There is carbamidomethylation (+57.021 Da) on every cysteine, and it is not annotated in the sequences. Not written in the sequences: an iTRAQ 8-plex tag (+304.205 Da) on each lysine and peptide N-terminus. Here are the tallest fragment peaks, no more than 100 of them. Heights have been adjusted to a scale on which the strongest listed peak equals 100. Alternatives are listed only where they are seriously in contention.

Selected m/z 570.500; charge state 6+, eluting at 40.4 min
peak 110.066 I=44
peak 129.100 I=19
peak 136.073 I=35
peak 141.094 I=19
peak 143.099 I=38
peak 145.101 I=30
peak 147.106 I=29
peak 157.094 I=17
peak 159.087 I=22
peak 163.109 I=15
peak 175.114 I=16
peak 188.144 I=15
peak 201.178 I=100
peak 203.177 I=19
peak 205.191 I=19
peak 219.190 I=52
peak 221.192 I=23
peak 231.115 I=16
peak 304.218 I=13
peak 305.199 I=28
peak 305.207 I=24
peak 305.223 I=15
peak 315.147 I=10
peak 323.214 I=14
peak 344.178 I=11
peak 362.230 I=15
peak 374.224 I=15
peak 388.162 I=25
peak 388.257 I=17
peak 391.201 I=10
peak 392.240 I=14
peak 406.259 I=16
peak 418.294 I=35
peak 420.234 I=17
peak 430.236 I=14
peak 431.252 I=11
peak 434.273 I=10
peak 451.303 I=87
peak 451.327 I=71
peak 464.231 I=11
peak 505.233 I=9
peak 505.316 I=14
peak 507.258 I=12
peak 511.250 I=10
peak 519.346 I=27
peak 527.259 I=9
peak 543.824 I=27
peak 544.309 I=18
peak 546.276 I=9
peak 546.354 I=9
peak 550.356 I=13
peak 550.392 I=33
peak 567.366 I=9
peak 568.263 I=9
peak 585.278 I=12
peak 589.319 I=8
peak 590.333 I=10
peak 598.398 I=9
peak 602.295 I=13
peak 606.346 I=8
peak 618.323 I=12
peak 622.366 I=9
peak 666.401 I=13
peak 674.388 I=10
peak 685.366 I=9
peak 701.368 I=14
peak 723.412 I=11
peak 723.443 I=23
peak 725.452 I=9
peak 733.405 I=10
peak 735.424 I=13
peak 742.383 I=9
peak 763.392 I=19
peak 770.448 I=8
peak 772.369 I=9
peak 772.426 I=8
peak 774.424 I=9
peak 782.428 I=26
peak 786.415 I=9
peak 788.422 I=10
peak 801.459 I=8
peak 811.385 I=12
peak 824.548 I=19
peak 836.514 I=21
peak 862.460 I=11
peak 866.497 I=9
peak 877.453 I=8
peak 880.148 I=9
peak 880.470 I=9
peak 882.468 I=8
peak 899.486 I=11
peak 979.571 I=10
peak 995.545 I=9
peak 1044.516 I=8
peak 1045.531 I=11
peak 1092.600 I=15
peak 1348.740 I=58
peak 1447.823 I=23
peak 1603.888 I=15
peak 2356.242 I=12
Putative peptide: SKFDFDVVGHYARPEVLSLVVK, probable
Modified residues: only the fixed ones
Chemical formula: C138[13C]21H253N38[15N]3O41
Intensity explained: 15%
Backbone bonds with an ion: 9 of 21
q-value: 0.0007
Observed mass: 3416.956 Da
Assignments: 392.240 [b1], 451.327 [y1], 543.824 [b4++], 550.392 [y2], 786.415 [b15+++], 824.548 [b2], 862.460 [b10-NH3++], 1348.740 [b6], 1447.823 [b7], 1603.888 [b9]

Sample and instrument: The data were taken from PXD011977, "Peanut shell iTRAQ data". The analysed material came from Arachis hypogaea. Recorded for this sample: run type: fraction series; material: shell; extract: high-pH reversed-phase peptide fraction; itraq channels: mixed treatment conditions. Protein digestion was performed with trypsin. The mass spectrometer used for acquisition was TripleTOF 5600.